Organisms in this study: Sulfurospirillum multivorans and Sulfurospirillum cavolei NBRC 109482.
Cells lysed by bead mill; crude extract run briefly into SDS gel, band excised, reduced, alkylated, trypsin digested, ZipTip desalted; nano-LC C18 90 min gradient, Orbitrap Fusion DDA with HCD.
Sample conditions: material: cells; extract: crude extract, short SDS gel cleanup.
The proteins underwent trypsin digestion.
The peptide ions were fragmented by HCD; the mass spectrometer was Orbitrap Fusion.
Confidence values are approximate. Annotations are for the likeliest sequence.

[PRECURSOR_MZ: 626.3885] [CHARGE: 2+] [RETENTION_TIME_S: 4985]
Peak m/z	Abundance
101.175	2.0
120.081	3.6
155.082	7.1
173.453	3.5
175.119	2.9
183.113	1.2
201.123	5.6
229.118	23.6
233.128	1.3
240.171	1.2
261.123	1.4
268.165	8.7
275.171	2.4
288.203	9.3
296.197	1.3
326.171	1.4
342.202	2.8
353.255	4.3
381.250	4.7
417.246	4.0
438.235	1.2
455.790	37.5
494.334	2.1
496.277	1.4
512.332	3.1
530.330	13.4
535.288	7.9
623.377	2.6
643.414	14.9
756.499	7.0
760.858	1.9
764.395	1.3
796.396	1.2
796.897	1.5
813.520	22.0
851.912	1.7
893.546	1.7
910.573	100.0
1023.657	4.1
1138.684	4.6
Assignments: 175.119 [y1 +R] | 288.203 [y2 +I] | 417.246 [y3 +E] | 530.330 [y4 +L] | 643.414 [y5 +I] | 756.499 [y6 +L] | 813.520 [y7 +G] | 910.573 [y8 +P] | 455.790 [y8^2+] | 1023.657 [y9 +I] | 512.332 [y9^2+] | 1138.684 [y10 +D] | 229.118 [b2 +ID] | 342.202 [b3 +I] | 496.277 [b5 +PG] | 893.546 [y8-17] | 201.123 [a2] | 155.082 [internal PG] | 268.165 [internal IPG] | 326.171 [internal DIP] | 381.250 [internal IPGL] | 494.334 [internal PGLIL] | 623.377 [internal PGLILE]
First choice: IDIPGLILEIR
P(correct): 99%
Other possibilities: none
Molecular formula: C58H102N14O16; Theoretical neutral mass: 1250.7598 Da; Precursor mass error: +2.1 ppm; Explained intensity: 88%; Bonds covered: 10 of 10; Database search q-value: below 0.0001; Organism: Sulfurospirillum multivorans; Stretches of unproven order: none